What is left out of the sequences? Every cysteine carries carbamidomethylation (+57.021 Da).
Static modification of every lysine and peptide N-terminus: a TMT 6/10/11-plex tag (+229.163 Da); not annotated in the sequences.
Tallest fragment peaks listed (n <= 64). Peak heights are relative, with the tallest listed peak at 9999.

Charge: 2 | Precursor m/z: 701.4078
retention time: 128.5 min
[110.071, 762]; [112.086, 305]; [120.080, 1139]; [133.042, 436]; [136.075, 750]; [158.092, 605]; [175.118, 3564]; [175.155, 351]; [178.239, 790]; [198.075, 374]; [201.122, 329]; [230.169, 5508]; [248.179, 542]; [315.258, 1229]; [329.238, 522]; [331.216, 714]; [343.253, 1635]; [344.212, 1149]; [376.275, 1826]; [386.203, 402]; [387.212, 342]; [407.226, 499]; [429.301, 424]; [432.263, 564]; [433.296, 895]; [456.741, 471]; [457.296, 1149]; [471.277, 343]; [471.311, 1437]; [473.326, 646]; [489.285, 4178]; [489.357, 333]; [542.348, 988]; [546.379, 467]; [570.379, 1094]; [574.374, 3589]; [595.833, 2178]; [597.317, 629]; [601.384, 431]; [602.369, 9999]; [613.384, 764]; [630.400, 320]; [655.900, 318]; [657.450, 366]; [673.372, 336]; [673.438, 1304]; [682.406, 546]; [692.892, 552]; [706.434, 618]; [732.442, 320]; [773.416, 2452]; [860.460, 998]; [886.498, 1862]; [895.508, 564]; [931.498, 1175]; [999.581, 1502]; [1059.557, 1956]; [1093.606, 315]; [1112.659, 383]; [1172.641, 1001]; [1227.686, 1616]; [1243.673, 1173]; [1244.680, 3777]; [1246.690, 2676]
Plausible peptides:
1) LQAACLLLDR (prob. 99%)
Calculated mass: 1400.8013 Da
Precursor mass error: -0.2 ppm
Matched intensity: 36%
Cleavages seen: 9 of 9
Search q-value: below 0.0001
From protein: Type I iodothyronine deiodinase (DIO1, Q6V915)
Location: 176-185
Measured neutral mass: 1400.801 Da
Order not fixed by the main ion series: none
Explained peaks:
112.086  immonium R-NH3
133.042  immonium C(cam)
158.092  y1-NH3
175.118  y1
230.169  cleaved tag
315.258  a1
343.253  b1
386.203  y3-NH3
471.311  b2
542.348  b3
613.384  b4
692.892  precursor-NH3^2+
773.416  b5
860.460  y7
886.498  b6
931.498  y8
999.581  b7
1059.557  y9
1112.659  b8
1227.686  b9

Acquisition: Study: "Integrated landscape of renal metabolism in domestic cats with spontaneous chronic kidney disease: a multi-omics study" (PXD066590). The sample was sourced from Felis catus. Sample conditions: material: kidney cortex. Cleavage enzyme: trypsin. Spectra were acquired on Orbitrap Fusion Lumos.